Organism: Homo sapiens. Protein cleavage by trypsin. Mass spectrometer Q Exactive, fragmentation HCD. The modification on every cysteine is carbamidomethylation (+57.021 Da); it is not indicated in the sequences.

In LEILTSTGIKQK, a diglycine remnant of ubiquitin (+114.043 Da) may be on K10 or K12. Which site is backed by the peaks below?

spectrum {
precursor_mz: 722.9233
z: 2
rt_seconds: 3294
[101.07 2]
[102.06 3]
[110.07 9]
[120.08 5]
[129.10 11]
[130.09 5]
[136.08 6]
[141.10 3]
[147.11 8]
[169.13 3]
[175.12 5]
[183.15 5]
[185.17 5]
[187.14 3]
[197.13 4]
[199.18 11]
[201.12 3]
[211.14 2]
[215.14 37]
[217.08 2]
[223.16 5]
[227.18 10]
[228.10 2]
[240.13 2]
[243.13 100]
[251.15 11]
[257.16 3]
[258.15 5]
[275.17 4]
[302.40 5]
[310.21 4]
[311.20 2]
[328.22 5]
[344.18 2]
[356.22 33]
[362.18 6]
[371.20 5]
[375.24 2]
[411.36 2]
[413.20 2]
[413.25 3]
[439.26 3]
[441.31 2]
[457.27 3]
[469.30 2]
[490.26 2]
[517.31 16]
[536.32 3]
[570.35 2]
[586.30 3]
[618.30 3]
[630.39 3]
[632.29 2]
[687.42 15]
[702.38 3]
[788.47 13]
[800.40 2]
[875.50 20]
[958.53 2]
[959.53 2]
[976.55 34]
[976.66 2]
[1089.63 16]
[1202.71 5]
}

With the modification at K10, the peptide reads LEILTSTGIK[GG]QK. y1 at 147.11 and y2 at 275.17: consistent with K10, not with K12.

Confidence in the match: 99%
Fragment matches: Imm-Q at 101.07, Imm-E at 102.06, y1-H2O at 129.10, y1-NH3 at 130.09, y1 at 147.11, IL-CO internal at 199.18, a2 at 215.14, IL internal at 227.18, b2 at 243.13, y2-H2O at 257.16, y2-NH3 at 258.15, y2 at 275.17, a3 at 328.22, b3 at 356.22, K[GG]Q internal at 371.20, GIK[GG] internal at 413.25, a4 at 441.31, EILT internal at 457.27, b4 at 469.30, y3 at 517.31, y9-H2O++ at 536.32, b5 at 570.35, y4 at 630.39, y5 at 687.42, y6 at 788.47, y7 at 875.50, y8-H2O at 958.53, y8-H2O iso1 at 959.53, y8 at 976.55, y9 at 1089.63, y10 at 1202.71